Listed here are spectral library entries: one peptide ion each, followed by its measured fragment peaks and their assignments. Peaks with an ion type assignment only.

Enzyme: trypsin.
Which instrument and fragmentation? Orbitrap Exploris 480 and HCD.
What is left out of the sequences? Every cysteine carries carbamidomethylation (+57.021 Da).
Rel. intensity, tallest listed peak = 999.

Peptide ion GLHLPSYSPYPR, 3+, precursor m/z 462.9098
BEGIN PEAKS
mz: 110.0711, RelativeIntensity: 247, assignment: Imm-H
mz: 136.0754, RelativeIntensity: 796, assignment: Imm-Y
mz: 143.1176, RelativeIntensity: 49, assignment: a2+
mz: 157.0967, RelativeIntensity: 65, assignment: int(PS-CO)
mz: 158.0922, RelativeIntensity: 19, assignment: y1-NH3+
mz: 167.0811, RelativeIntensity: 21, assignment: int(PS-H2O)
mz: 175.1186, RelativeIntensity: 114, assignment: y1+
mz: 185.0920, RelativeIntensity: 54, assignment: int(PS)
mz: 223.1069, RelativeIntensity: 29, assignment: int(SY-CO)
mz: 223.1552, RelativeIntensity: 45, assignment: int(LH-CO)
mz: 233.1281, RelativeIntensity: 115, assignment: int(PY-CO)
mz: 251.1026, RelativeIntensity: 22, assignment: int(SY)
mz: 251.1500, RelativeIntensity: 97, assignment: int(LH)
mz: 255.1449, RelativeIntensity: 201, assignment: y2-NH3+
mz: 261.1232, RelativeIntensity: 56, assignment: int(PY)
mz: 266.6474, RelativeIntensity: 317, assignment: y4++
mz: 272.1715, RelativeIntensity: 353, assignment: y2+
mz: 290.1612, RelativeIntensity: 63, assignment: b3-H2O+
mz: 294.1683, RelativeIntensity: 21, assignment: b6-H2O++
mz: 308.1712, RelativeIntensity: 355, assignment: b3+
mz: 310.1632, RelativeIntensity: 33, assignment: y5++
mz: 393.2604, RelativeIntensity: 63, assignment: a4+
mz: 418.2044, RelativeIntensity: 26, assignment: y3-NH3+
mz: 421.2552, RelativeIntensity: 231, assignment: b4+
mz: 435.2343, RelativeIntensity: 209, assignment: y3+
mz: 515.2621, RelativeIntensity: 18, assignment: y4-NH3+
mz: 532.2870, RelativeIntensity: 999, assignment: y4+
mz: 587.3289, RelativeIntensity: 53, assignment: b6-H2O+
mz: 605.3401, RelativeIntensity: 97, assignment: b6+
mz: 619.3192, RelativeIntensity: 220, assignment: y5+
mz: 740.4066, RelativeIntensity: 34, assignment: a7+
mz: 750.3936, RelativeIntensity: 33, assignment: b7-H2O+
mz: 764.3736, RelativeIntensity: 20, assignment: y6-H2O+
mz: 768.4043, RelativeIntensity: 58, assignment: b7+
mz: 782.3798, RelativeIntensity: 26, assignment: y6+
mz: 851.4067, RelativeIntensity: 18, assignment: y7-H2O+
mz: 948.4584, RelativeIntensity: 23, assignment: y8-H2O+
END PEAKS
Confidence in the match: 0.99

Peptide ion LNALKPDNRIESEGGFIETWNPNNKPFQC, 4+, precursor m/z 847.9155
BEGIN PEAKS
mz: 120.0806, RelativeIntensity: 381, assignment: Imm-F
mz: 133.0429, RelativeIntensity: 83, assignment: Imm-C(cam)
mz: 159.0914, RelativeIntensity: 999, assignment: Imm-W
mz: 179.0482, RelativeIntensity: 295, assignment: y1+
mz: 185.0921, RelativeIntensity: 65, assignment: int(PD-CO)
mz: 200.1388, RelativeIntensity: 78, assignment: a2+
mz: 211.1073, RelativeIntensity: 65, assignment: b2-NH3+
mz: 212.1024, RelativeIntensity: 102, assignment: int(NP)
mz: 213.0870, RelativeIntensity: 91, assignment: int(PD)
mz: 228.1342, RelativeIntensity: 312, assignment: b2+
mz: 243.1337, RelativeIntensity: 81, assignment: int(IE)
mz: 260.1394, RelativeIntensity: 82, assignment: int(TW-CO)
mz: 262.1187, RelativeIntensity: 131, assignment: int(GGF)
mz: 288.1337, RelativeIntensity: 71, assignment: int(TW)
mz: 289.0965, RelativeIntensity: 116, assignment: y2-H2O+
mz: 290.0810, RelativeIntensity: 132, assignment: y2-NH3+
mz: 299.1710, RelativeIntensity: 504, assignment: b3+
mz: 301.1292, RelativeIntensity: 98, assignment: int(WN)
mz: 307.1068, RelativeIntensity: 96, assignment: y2+
mz: 373.1864, RelativeIntensity: 97, assignment: int(PFQ)
mz: 384.2593, RelativeIntensity: 113, assignment: a4+
mz: 412.2545, RelativeIntensity: 148, assignment: b4+
mz: 454.2403, RelativeIntensity: 151, assignment: int(PNNK)
mz: 502.7337, RelativeIntensity: 258, assignment: y8++
mz: 551.2249, RelativeIntensity: 199, assignment: y4+
mz: 752.4274, RelativeIntensity: 74, assignment: b7+
mz: 793.3658, RelativeIntensity: 84, assignment: y6+
mz: 797.9143, RelativeIntensity: 237, assignment: b15++
mz: 871.4461, RelativeIntensity: 573, assignment: b16++
mz: 907.4108, RelativeIntensity: 81, assignment: y7+
mz: 927.9858, RelativeIntensity: 260, assignment: b17++
mz: 987.4380, RelativeIntensity: 99, assignment: y8-NH3+
mz: 992.5079, RelativeIntensity: 261, assignment: b18++
mz: 1004.4597, RelativeIntensity: 554, assignment: y8+
mz: 1034.0284, RelativeIntensity: 243, assignment: b19-H2O++
mz: 1043.0343, RelativeIntensity: 231, assignment: b19++
mz: 1193.0918, RelativeIntensity: 122, assignment: b21++
END PEAKS
Confidence in the match: 0.99

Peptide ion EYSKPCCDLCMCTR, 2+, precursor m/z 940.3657
BEGIN PEAKS
mz: 136.0754, RelativeIntensity: 17, assignment: Imm-Y
mz: 175.1187, RelativeIntensity: 50, assignment: y1+
mz: 198.1235, RelativeIntensity: 57, assignment: int(SK-H2O)
mz: 216.1340, RelativeIntensity: 409, assignment: int(SK)
mz: 258.0916, RelativeIntensity: 17, assignment: int(PC)
mz: 265.1182, RelativeIntensity: 78, assignment: a2+
mz: 275.1027, RelativeIntensity: 23, assignment: b2-H2O+
mz: 276.1666, RelativeIntensity: 13, assignment: y2+
mz: 293.1128, RelativeIntensity: 57, assignment: b2+
mz: 362.1333, RelativeIntensity: 49, assignment: b3-H2O+
mz: 379.1985, RelativeIntensity: 11, assignment: int(YSK)
mz: 380.1457, RelativeIntensity: 37, assignment: b3+
mz: 436.1975, RelativeIntensity: 26, assignment: y3+
mz: 490.2280, RelativeIntensity: 22, assignment: b4-H2O+
mz: 508.2380, RelativeIntensity: 12, assignment: b4+
mz: 533.1494, RelativeIntensity: 20, assignment: int(PCCD)
mz: 567.2380, RelativeIntensity: 26, assignment: y4+
mz: 646.2283, RelativeIntensity: 14, assignment: int(PCCDL)
mz: 686.7491, RelativeIntensity: 214, assignment: y10++
mz: 727.2670, RelativeIntensity: 38, assignment: y5+
mz: 750.7958, RelativeIntensity: 136, assignment: y11++
mz: 794.3120, RelativeIntensity: 58, assignment: y12++
mz: 840.3497, RelativeIntensity: 84, assignment: y6+
mz: 875.8458, RelativeIntensity: 28, assignment: y13++
mz: 931.3591, RelativeIntensity: 175, assignment: precursor-H2O++
mz: 955.3784, RelativeIntensity: 33, assignment: y7+
mz: 1115.4099, RelativeIntensity: 61, assignment: y8+
mz: 1275.4330, RelativeIntensity: 65, assignment: y9+
mz: 1355.4683, RelativeIntensity: 28, assignment: y10-NH3+
mz: 1372.4905, RelativeIntensity: 999, assignment: y10+
mz: 1500.5873, RelativeIntensity: 23, assignment: y11+
mz: 1587.6248, RelativeIntensity: 32, assignment: y12+
END PEAKS
Confidence in the match: 0.99

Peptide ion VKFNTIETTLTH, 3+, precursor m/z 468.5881
BEGIN PEAKS
mz: 110.0712, RelativeIntensity: 350, assignment: Imm-H
mz: 120.0807, RelativeIntensity: 999, assignment: Imm-F
mz: 129.0661, RelativeIntensity: 68, assignment: y2++
mz: 156.0765, RelativeIntensity: 778, assignment: y1+
mz: 187.1441, RelativeIntensity: 202, assignment: int(TI-CO)
mz: 215.1392, RelativeIntensity: 188, assignment: int(TI)
mz: 228.1713, RelativeIntensity: 64, assignment: b2+
mz: 239.1136, RelativeIntensity: 231, assignment: y2-H2O+
mz: 243.1326, RelativeIntensity: 62, assignment: int(IE)
mz: 257.1243, RelativeIntensity: 660, assignment: y2+
mz: 262.1181, RelativeIntensity: 103, assignment: int(FN)
mz: 345.1537, RelativeIntensity: 100, assignment: int(FNT-H2O)
mz: 363.1659, RelativeIntensity: 119, assignment: int(FNT)
mz: 370.2083, RelativeIntensity: 183, assignment: y3+
mz: 471.2560, RelativeIntensity: 139, assignment: y4+
mz: 491.2609, RelativeIntensity: 102, assignment: int(KFNT)
mz: 572.3077, RelativeIntensity: 404, assignment: y5+
mz: 573.3042, RelativeIntensity: 139, assignment: b5-NH3+
mz: 590.3298, RelativeIntensity: 320, assignment: b5+
mz: 683.3336, RelativeIntensity: 249, assignment: y6-H2O+
mz: 701.3458, RelativeIntensity: 332, assignment: y6+
END PEAKS
Confidence in the match: 0.98

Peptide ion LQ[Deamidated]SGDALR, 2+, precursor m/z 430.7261
BEGIN PEAKS
mz: 158.0922, RelativeIntensity: 27, assignment: y1-NH3+
mz: 175.1186, RelativeIntensity: 148, assignment: y1+
mz: 215.1387, RelativeIntensity: 415, assignment: a2+
mz: 225.1229, RelativeIntensity: 33, assignment: b2-H2O+
mz: 243.1337, RelativeIntensity: 163, assignment: b2+
mz: 260.0874, RelativeIntensity: 34, assignment: int(SGD)
mz: 271.1760, RelativeIntensity: 34, assignment: y2-NH3+
mz: 288.2029, RelativeIntensity: 32, assignment: y2+
mz: 331.1237, RelativeIntensity: 40, assignment: int(SGDA)
mz: 342.2139, RelativeIntensity: 17, assignment: y3-NH3+
mz: 359.2394, RelativeIntensity: 221, assignment: y3+
mz: 474.2676, RelativeIntensity: 39, assignment: y4+
mz: 531.2875, RelativeIntensity: 120, assignment: y5+
mz: 600.3091, RelativeIntensity: 27, assignment: y6-H2O+
mz: 601.2922, RelativeIntensity: 29, assignment: y6-NH3+
mz: 618.3196, RelativeIntensity: 999, assignment: y6+
mz: 729.3514, RelativeIntensity: 153, assignment: y7-H2O+
mz: 747.3619, RelativeIntensity: 299, assignment: y7+
END PEAKS
Confidence in the match: 0.98